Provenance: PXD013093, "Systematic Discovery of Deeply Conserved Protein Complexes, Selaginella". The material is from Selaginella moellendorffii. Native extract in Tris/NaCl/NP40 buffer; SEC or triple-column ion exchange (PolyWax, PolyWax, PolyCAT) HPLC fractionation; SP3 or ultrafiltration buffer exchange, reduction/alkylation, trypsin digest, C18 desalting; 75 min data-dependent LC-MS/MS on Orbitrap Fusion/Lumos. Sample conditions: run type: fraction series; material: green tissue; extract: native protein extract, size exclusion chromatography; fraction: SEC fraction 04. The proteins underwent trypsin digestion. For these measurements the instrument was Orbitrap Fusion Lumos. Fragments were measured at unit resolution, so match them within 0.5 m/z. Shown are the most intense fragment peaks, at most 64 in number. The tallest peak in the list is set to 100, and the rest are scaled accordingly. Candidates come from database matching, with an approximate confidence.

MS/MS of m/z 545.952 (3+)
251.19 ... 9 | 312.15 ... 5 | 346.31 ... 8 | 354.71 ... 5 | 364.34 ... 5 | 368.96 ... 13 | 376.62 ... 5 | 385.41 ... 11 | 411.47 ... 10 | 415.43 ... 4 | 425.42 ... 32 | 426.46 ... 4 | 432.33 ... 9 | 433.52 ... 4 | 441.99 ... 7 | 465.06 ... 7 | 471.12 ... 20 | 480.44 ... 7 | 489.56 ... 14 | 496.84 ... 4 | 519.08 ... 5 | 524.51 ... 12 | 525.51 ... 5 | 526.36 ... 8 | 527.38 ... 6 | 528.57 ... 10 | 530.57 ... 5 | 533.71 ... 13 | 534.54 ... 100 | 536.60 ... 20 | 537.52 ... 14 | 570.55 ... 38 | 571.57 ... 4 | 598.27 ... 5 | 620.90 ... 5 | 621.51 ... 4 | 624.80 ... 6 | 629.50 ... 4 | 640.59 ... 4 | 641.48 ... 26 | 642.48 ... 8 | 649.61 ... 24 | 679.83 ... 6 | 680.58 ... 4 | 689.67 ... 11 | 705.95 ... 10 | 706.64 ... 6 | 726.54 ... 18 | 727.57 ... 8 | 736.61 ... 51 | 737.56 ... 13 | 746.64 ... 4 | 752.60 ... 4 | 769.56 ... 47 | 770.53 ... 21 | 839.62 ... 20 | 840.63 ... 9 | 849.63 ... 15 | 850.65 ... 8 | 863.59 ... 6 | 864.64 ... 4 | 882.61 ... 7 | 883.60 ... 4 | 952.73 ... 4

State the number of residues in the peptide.
13 residues.

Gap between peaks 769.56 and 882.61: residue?
The interval measures 113.05 and matches leucine or isoleucine (L/I), residue mass 113.08.

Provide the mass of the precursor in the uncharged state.
Neutral mass: 1634.834 Da; formula: (m/z − 1.00728) × 3.

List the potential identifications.
EEERPLIQAM(+15.99)YLK - fairly confident, 95%

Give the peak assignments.
769.56 = y_6 | 570.55 = y_4 | 425.42 = b_7-H2O++ | 641.48 = y_5 or b_5 | 770.53 = y_6 iso1 | 849.63 = b_7-H2O | 489.56 = b_8-H2O++ or y_8-H2O++ | 368.96 = b_6-H2O++ | 385.41 = y_6++ | 689.67 = y_11++ | 526.36 = b_4-H2O | 850.65 = b_7-H2O iso1 | 882.61 = y_7 | 441.99 = y_7++ | 571.57 = y_4 iso1 | 883.60 = y_7 iso1

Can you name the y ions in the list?
y4, y6, y7 and y11.

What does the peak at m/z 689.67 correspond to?
The ion at m/z 689.67 is y_11++, corresponding to the last 11 residues (ERPLIQAMYLK), charge 2+.

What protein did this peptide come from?
Eukaryotic translation initiation factor 3 subunit A (SELMODRAFT_183715, D8SY31), residues 691 to 703 (other genes whose proteins hold it: 1).